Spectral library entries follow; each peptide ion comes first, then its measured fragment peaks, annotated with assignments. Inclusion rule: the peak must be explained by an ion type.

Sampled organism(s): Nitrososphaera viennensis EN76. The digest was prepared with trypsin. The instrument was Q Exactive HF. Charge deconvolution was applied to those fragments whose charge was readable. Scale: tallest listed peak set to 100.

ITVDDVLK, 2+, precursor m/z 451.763
72.0811 (12) [Imm-V]
84.0810 (3) [Imm-K-NH3]
86.0967 (100) [Imm-L/I]
129.1020 (5) [y1-H2O]
130.0859 (2) [y1-NH3]
147.1123 (5) [y1]
173.1280 (5) [TV-CO internal]
187.1437 (18) [a2]
197.1279 (3) [b2-H2O]
201.1227 (3) [TV internal]
215.1385 (9) [b2]
260.1962 (10) [y2]
330.1283 (8) [VDD internal]
359.2636 (4) [y3]
429.1975 (4) [VDDV internal]
431.1746 (4) [TVDD internal]
474.2911 (5) [y4]
589.3170 (9) [y5]
688.3853 (23) [y6]
789.4334 (26) [y7]
Assignment confidence: 99%

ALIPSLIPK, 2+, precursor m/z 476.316
70.0657 (11) [Imm-P]
84.0812 (4) [Imm-K-NH3]
86.0969 (100) [Imm-L/I]
129.1025 (7) [y1-H2O]
147.1127 (3) [y1]
157.1335 (24) [a2]
185.1285 (24) [b2]
201.1235 (4) [SL internal]
226.1553 (3) [y2-H2O]
244.1656 (25) [y2]
280.1649 (6) [IPS-H2O internal]
298.1762 (20) [IPS internal]
298.2130 (3) [b3]
327.7123 (14) [y6++]
411.2603 (14) [LIPS internal]
654.4178 (34) [y6]
767.4992 (2) [y7]
Assignment confidence: 90%

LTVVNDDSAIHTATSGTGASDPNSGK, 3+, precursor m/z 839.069
173.1287 (8) [TV-CO internal]
187.1442 (18) [a2]
197.1287 (26) [b2-H2O]
201.1234 (7) [TV internal]
215.1392 (26) [b2]
291.1664 (8) [y3]
296.1971 (61) [b3-H2O]
314.2077 (12) [b3]
502.2622 (100) [y5]
617.2892 (7) [y6]
704.3214 (13) [y7]
775.3578 (6) [y8]
832.3799 (20) [y9]
933.4272 (8) [y10]
986.4236 (11) [y21-NH3++]
990.4504 (13) [y11]
1077.4825 (18) [y12]
1178.5298 (20) [y13]
1249.5673 (17) [y14]
1350.6154 (23) [y15]
1469.6619 (12) [y16-H2O]
1487.6713 (44) [y16]
1758.8278 (15) [y19]
1873.8542 (17) [y20]
1988.8829 (18) [y21]
2084.9084 (27) [y22-H2O]
2102.9263 (84) [y22]
2183.9768 (22) [y23-H2O]
2201.9949 (67) [y23]
2283.0449 (11) [y24-H2O]
2301.0623 (34) [y24]
2402.1116 (9) [y25]
Assignment confidence: 99%